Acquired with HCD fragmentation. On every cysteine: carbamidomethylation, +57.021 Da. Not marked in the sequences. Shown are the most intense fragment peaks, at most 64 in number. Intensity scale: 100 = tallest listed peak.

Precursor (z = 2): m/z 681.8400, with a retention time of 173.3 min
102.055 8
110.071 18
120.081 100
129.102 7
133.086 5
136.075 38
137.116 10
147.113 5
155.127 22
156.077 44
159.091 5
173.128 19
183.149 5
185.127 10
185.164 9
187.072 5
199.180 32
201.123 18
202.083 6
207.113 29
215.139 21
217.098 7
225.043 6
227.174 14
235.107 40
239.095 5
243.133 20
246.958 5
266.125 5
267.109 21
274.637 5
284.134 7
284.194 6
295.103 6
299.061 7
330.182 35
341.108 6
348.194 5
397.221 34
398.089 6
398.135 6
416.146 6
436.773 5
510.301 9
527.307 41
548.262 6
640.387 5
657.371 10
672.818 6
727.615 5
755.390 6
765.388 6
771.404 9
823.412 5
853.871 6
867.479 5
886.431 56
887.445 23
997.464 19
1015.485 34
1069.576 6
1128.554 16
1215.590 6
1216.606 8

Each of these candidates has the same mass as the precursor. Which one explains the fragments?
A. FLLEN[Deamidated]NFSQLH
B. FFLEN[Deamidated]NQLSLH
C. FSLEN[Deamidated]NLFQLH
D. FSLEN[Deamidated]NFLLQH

Select D (FSLEN[Deamidated]NFLLQH). Per candidate, the matched b and y ions number 3 for A, 2 for B, 10 for C and 12 for D.

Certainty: 85%
Could also be: FSLENN[Deamidated]FLLQH (15%)
Ions assigned for the leading candidate: 120.081 is Imm-F, 886.431 is y7+, 156.077 is y1+, 235.107 is b2+, 330.182 is b3-H2O+, 397.221 is y3+, 1015.485 is y8+, 199.180 is int. LL-CO, 207.113 is a2+, 267.109 is y2-NH3+, 215.139 is int. LE-CO, 243.133 is int. LE, 173.128 is int. SL-CO, 997.464 is y8-H2O+, 110.071 is Imm-H, 201.123 is int. SL, 1128.554 is y9+, 227.174 is int. LL, 657.371 is y5+, 510.301 is y4+, 771.404 is y6+, 102.055 is Imm-E, 217.098 is b2-H2O+, 284.134 is y2+, 1215.590 is y10+, 348.194 is b3+, 266.125 is y2-H2O+